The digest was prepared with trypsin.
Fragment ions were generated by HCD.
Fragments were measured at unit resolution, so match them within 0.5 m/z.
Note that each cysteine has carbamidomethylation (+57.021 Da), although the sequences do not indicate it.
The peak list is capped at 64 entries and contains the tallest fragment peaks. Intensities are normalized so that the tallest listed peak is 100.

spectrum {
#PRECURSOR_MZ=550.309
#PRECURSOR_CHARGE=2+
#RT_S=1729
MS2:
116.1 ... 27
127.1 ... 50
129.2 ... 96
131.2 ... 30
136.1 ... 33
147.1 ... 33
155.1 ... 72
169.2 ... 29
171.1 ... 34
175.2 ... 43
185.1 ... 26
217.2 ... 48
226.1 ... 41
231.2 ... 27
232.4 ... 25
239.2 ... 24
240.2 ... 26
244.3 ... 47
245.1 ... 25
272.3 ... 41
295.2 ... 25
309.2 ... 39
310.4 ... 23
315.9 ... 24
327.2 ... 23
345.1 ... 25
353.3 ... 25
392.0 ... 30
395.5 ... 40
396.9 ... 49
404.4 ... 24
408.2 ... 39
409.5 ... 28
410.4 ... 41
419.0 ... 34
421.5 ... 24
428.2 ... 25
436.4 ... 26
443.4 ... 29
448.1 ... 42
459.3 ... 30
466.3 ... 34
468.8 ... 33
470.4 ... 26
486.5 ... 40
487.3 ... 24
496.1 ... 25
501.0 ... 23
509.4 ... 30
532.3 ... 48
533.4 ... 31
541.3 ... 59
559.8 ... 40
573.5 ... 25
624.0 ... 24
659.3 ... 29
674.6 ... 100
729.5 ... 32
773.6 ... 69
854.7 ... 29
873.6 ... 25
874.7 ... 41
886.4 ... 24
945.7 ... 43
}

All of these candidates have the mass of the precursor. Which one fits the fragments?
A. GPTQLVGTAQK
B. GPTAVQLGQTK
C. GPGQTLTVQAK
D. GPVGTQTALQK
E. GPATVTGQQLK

The answer is E, GPATVTGQQLK.

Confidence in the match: secure
Interpreted peaks:
127.1	a(2)
129.2	y(1)-18
147.1	y(1)
155.1	b(2)
226.1	b(3)
327.2	b(4)
541.3	p-18(2+)
573.5	y(5)
674.6	y(6)
773.6	y(7)
874.7	y(8)
945.7	y(9)